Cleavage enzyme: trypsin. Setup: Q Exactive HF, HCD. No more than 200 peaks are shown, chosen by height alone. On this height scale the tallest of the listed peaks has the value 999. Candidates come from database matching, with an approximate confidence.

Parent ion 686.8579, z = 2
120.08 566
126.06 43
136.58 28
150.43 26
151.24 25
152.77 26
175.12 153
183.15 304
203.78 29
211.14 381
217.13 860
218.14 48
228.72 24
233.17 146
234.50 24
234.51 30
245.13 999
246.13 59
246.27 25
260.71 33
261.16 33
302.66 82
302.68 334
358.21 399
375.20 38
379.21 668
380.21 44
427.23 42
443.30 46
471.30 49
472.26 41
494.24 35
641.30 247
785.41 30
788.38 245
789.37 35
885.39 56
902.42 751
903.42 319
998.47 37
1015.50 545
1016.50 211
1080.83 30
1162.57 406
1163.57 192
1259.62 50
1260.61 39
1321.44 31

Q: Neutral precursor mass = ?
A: By the relation M = (m/z − 1.00728) × 2, M is 1371.701 Da.

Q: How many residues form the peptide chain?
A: 11 amino acid residues.

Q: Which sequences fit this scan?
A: IPFLNFFDGFR 99%

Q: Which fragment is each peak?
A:
175.12	y1
379.21	y3
494.24	y4
641.30	y5
788.38	y6
902.42	y7
1015.50	y8
1162.57	y9
1259.62	y10
211.14	b2
358.21	b3
471.30	b4
885.39	y7-NH3
998.47	y8-NH3
183.15	a2
443.30	a4
217.13	int(PF-CO)
233.17	int(FL-CO)
245.13	int(PF)
261.16	int(FL)
375.20	int(FLN)
472.26	int(PFLN)
120.08	imm F
218.14	int(PF-CO) isotope
246.13	int(PF) isotope
380.21	y3 isotope
789.37	y6 isotope
903.42	y7 isotope
1016.50	y8 isotope
1163.57	y9 isotope

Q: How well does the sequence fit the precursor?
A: A theoretical m/z of 686.8561 puts the error at +2.7 ppm.

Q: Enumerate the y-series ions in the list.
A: y1, y3, y4, y5, y6, y7, y8, y9 and y10.

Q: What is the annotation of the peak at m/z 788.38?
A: m/z 788.38, ion y6, the last 6 residues (FFDGFR), charge 1+.

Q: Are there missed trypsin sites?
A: Zero.